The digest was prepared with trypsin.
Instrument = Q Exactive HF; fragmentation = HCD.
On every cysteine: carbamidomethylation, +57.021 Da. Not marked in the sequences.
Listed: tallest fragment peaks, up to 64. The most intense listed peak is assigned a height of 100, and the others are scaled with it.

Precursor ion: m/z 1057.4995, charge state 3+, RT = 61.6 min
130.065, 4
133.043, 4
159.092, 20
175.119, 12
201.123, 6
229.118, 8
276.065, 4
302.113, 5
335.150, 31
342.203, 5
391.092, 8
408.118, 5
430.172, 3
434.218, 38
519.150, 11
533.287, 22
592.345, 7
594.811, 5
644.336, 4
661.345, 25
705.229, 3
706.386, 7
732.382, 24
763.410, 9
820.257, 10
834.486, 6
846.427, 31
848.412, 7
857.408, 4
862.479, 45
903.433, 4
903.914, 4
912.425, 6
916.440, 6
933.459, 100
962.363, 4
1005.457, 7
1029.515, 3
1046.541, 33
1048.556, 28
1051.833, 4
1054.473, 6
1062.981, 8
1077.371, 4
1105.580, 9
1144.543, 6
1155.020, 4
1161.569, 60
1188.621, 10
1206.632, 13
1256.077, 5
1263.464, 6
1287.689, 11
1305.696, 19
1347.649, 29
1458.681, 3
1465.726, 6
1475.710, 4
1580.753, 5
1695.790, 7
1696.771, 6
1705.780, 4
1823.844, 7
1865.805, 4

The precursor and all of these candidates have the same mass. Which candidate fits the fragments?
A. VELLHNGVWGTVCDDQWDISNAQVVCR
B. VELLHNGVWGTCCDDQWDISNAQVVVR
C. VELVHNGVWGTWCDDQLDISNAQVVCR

A, sequence VELLHNGVWGTVCDDQWDISNAQVVCR.

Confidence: firm, 99%
Annotated peaks: 175.119 -> y1+, 335.150 -> y2+, 434.218 -> y3+, 533.287 -> y4+, 661.345 -> y5+, 732.382 -> y6+, 846.427 -> y7+, 933.459 -> y8+, 1046.541 -> y9+, 1161.569 -> y10+, 1347.649 -> y11+, 1475.710 -> y12+, 1865.805 -> y15+, 229.118 -> b2+, 342.203 -> b3+, 592.345 -> b5+, 706.386 -> b6+, 763.410 -> b7+, 862.479 -> b8+, 1048.556 -> b9+, 1105.580 -> b10+, 1206.632 -> b11+, 1305.696 -> b12+, 1465.726 -> b13+, 1580.753 -> b14+, 1695.790 -> b15+, 1823.844 -> b16+, 912.425 -> b16++, 1005.457 -> b17++, 1062.981 -> b18++, 916.440 -> y8-NH3+, 1029.515 -> y9-NH3+, 1144.543 -> y10-NH3+, 1458.681 -> y12-NH3+, 1188.621 -> b11-H2O+, 594.811 -> b11-H2O++, 1287.689 -> b12-H2O+, 903.914 -> b16-NH3++, 1054.473 -> b18-NH3++, 201.123 -> a2+, 834.486 -> a8+, 276.065 -> int(CD), 302.113 -> int(WD), 391.092 -> int(CDD), 430.172 -> int(DQW), 519.150 -> int(CDDQ), 133.043 -> imm(C(cam)), 159.092 -> imm(W)